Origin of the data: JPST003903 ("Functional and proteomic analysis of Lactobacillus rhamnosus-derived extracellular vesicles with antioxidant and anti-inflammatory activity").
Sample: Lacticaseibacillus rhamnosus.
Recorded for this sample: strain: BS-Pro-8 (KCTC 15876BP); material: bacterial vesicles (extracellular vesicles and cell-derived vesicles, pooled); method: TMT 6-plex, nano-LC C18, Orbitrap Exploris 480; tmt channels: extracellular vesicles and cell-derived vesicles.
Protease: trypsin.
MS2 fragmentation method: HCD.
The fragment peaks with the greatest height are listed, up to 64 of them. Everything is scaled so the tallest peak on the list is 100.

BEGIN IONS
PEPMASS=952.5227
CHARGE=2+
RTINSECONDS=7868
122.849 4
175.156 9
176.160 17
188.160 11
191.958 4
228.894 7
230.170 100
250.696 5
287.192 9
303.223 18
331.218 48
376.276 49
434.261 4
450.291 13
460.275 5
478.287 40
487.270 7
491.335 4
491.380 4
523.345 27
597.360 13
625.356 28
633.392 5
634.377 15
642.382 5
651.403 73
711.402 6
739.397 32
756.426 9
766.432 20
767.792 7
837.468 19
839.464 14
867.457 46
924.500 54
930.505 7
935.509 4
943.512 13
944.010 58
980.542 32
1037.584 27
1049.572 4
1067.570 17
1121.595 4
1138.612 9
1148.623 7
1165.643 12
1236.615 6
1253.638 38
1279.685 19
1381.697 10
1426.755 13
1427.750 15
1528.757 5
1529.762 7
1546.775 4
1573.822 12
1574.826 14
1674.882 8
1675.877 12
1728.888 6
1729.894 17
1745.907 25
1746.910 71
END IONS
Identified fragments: {"y1 +K[+229.1629]": 376.276, "y2 +F": 523.345, "y3 +Q": 651.403, "y4 +D": 766.432, "y5 +A": 837.468, "y6 +S": 924.500, "y7 +L": 1037.584, "y8 +Q": 1165.643, "y9 +N": 1279.685, "y10 +F": 1426.755, "y11 +F": 1573.822, "b1 +[+229.1629]-T": 331.218, "b2 +F": 478.287, "b3 +F": 625.356, "b4 +N": 739.397, "b5 +Q": 867.457, "b6 +L": 980.542, "b7 +S": 1067.570, "b8 +A": 1138.612, "b9 +D": 1253.638, "b10 +Q": 1381.697, "b11 +F": 1528.757, "y3-H2O": 633.392, "y3-NH3": 634.377, "y8-NH3": 1148.623, "b2-H2O": 460.275, "b7-H2O": 1049.572, "b9-NH3": 1236.615, "a1": 303.223, "a2": 450.291, "a3": 597.360, "a4": 711.402, "a5": 839.464, "precursor-H2O²⁺": 943.512, "precursor-NH3²⁺": 944.010, "whole tag": 230.170, "y10 M+1": 1427.750, "b11 M+1": 1529.762, "y11 M+1": 1574.826}
Call: [+229.1629]-TFFNQLSADQFK[+229.1629], 0.99
Elemental formula: C83[13C]8H136N18[15N]2O24
Monoisotopic mass: 1903.0245 Da
Precursor mass error: +3.3 ppm
Intensity explained: 78%
Residues whose order the peaks leave open: none